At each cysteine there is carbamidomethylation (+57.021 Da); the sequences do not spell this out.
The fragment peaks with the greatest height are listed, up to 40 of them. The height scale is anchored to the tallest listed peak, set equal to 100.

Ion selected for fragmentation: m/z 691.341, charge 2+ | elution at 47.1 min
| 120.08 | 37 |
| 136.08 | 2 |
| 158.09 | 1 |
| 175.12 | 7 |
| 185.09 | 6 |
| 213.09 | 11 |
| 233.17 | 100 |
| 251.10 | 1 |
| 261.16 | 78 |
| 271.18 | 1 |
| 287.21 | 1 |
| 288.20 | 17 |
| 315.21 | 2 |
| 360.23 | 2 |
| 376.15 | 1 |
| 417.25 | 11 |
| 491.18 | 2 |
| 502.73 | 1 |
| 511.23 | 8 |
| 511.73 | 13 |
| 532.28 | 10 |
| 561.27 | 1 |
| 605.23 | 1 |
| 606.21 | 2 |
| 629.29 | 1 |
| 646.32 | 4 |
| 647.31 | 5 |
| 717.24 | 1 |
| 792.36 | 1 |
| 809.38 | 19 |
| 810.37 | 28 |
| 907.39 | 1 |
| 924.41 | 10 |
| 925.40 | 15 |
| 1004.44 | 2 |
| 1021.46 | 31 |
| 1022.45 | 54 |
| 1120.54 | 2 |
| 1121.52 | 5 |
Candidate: FLVPDYN(deam)DEIR (99%)
Modifications: deamidation on N7
Molecular formula: C63H92N14O21
Residues the ladder does not order: F1-L2
Peaks accounted for:
m/z 233.17: a2+
m/z 261.16: b2+
m/z 1022.45: y8+
m/z 120.08: F immonium
m/z 810.37: y6+
m/z 288.20: y2+
m/z 925.40: y7+
m/z 511.73: y8++
m/z 417.25: y3+
m/z 213.09: int. PD
m/z 532.28: y4+
m/z 175.12: y1+
m/z 185.09: int. PD-CO
m/z 647.31: y5+
m/z 1121.52: y9+
m/z 491.18: int. PDYN(deam)
m/z 136.08: Y immonium
m/z 1004.44: y8-H2O+
m/z 360.23: b3+
m/z 606.21: int. PDYN(deam)D
m/z 376.15: int. PDY
m/z 158.09: y1-NH3+
m/z 629.29: y5-H2O+
m/z 907.39: y7-H2O+
m/z 561.27: y9++
m/z 792.36: y6-H2O+
m/z 271.18: y2-NH3+
m/z 502.73: y8-H2O++

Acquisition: Source organism: Homo sapiens. Cleaved with trypsin. Fragmentation was carried out by HCD.